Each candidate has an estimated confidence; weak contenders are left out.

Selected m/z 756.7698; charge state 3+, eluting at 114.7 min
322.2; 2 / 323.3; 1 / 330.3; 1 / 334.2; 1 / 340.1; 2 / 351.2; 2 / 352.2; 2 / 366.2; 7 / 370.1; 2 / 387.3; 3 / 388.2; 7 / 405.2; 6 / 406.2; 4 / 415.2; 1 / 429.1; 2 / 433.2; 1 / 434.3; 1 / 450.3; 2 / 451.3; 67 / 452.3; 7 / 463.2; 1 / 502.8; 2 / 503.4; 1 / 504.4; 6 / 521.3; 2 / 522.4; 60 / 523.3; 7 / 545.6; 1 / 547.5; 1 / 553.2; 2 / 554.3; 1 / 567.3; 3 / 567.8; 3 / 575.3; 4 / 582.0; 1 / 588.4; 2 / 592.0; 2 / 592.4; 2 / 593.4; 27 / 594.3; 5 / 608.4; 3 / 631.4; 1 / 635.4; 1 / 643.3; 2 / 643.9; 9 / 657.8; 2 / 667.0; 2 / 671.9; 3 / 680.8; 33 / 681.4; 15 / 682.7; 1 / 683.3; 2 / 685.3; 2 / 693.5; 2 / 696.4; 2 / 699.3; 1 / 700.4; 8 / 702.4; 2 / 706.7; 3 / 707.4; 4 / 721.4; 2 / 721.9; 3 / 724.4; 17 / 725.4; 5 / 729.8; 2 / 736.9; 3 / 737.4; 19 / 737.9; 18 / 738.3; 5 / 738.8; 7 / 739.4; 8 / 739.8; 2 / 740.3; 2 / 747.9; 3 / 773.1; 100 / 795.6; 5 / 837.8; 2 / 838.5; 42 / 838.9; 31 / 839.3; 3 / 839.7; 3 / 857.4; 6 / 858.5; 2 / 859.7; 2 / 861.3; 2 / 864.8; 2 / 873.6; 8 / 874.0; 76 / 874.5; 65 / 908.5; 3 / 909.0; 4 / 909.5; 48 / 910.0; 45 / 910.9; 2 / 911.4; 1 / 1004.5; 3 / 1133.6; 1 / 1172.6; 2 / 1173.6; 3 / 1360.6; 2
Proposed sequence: [TMTpro]-EGPVAVFEQVLAMAAK[TMTpro]
Estimated probability: 99%
Formula: C91[13C]14H172N20[15N]4O28S; Calculated mass: 2267.2845 Da; Intensity explained: 59%; Cleavages seen: 9 of 15
Identified fragments:
* 451.3 = y1
* 522.4 = y2
* 593.4 = y3
* 724.4 = y4
* 795.6 = y5
* 908.5 = y6
* 857.4 = b6
* 1004.5 = b7
* 567.3 = b8 2+
* 680.8 = b10 2+
* 737.4 = b11 2+
* 773.1 = b12 2+
* 838.5 = b13 2+
* 874.0 = b14 2+
* 909.5 = b15 2+
* 575.3 = y3-H2O
* 452.3 = y1 13C
* 523.3 = y2 13C
* 594.3 = y3 13C
* 725.4 = y4 13C
* 858.5 = b6 13C

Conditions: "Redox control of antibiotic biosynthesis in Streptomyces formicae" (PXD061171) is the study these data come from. The sample material stems from Streptomyces formicae. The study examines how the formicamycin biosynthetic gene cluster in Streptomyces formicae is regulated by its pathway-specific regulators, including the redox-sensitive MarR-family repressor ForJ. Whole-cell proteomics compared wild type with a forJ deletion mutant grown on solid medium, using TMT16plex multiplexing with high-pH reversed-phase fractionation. Protein digestion was performed with trypsin. Which instrument and fragmentation? Orbitrap Eclipse and CID. Fragments were measured at unit resolution, so match them within 0.5 m/z.